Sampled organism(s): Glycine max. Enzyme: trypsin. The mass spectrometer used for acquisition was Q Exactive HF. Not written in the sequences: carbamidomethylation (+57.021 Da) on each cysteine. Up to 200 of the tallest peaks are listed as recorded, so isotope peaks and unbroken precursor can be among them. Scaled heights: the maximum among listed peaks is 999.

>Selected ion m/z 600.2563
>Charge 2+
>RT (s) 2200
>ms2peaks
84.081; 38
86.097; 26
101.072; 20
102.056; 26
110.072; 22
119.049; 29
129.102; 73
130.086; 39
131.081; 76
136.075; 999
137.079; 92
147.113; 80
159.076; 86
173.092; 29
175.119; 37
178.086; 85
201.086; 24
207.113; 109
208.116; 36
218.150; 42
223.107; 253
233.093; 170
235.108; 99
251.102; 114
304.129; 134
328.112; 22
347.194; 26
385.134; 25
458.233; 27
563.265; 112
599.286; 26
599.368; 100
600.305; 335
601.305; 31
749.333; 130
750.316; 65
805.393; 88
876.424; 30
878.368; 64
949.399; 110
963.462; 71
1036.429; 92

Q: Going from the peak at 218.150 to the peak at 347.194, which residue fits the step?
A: The two peaks differ by 129.044; this matches glutamate (E), residue mass 129.043.

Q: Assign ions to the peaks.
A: 147.11: y1, 218.15: y2, 347.19: y3, 563.27: y5, 749.33: y7, 878.37: y8, 949.40: y9, 1036.43: y10, 251.10: b2, 129.10: y1-H2O, 130.09: y1-NH3, 458.23: y4-H2O, 233.09: b2-H2O, 304.13: b3-H2O, 223.11: a2, 131.08: int. SA-CO, 159.08: int. SA, 173.09: int. AE-CO, 201.09: int. AE, 84.08: immonium K-NH3, 102.06: immonium E, 136.08: immonium Y, 137.08: immonium Y+i

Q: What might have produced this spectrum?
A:
1. YSAEGESEEAK (0.99)

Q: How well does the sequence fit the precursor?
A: Calculated m/z 600.2568 implies an error of -0.8 ppm.

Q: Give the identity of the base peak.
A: What appears at m/z 136.075 is immonium Y, namely the immonium ion of tyrosine.

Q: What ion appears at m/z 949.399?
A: m/z 949.399: y9, the last 9 residues (AEGESEEAK), charge 1+.